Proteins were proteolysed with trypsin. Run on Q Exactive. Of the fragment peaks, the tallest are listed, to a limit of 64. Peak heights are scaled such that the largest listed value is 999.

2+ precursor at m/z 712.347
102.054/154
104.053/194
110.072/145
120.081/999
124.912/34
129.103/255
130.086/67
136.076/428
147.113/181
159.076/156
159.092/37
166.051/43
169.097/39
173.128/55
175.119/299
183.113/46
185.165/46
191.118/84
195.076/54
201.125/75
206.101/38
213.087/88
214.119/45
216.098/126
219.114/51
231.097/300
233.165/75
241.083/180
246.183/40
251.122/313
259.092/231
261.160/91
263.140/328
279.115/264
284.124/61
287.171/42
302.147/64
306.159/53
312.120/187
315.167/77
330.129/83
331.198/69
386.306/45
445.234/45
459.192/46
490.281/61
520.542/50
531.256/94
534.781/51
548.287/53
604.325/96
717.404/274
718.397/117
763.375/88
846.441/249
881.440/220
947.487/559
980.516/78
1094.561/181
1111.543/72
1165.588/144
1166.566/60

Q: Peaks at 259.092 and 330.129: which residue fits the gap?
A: Gap: 71.037 | Match: alanine (A) | Residue mass: 71.037

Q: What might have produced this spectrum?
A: EEAFTELNAIMR - almost certain

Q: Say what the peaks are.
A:
- 102.054: a1
- 104.053: imm(M)
- 120.081: imm(F)
- 175.119: y1
- 191.118: internal AF-CO
- 219.114: internal AF
- 231.097: a2
- 241.083: b2-H2O
- 259.092: b2
- 306.159: y2
- 312.120: b3-H2O
- 330.129: b3
- 459.192: b4-H2O
- 490.281: y4
- 604.325: y5
- 717.404: y6
- 846.441: y7
- 947.487: y8
- 1094.561: y9
- 1165.588: y10

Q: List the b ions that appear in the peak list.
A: b2 and b3.

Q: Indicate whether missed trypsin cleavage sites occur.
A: Count: 0.

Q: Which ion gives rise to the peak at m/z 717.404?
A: At m/z 717.404 the ion is y6, which denotes the last 6 residues (LNAIMR), charge 1+.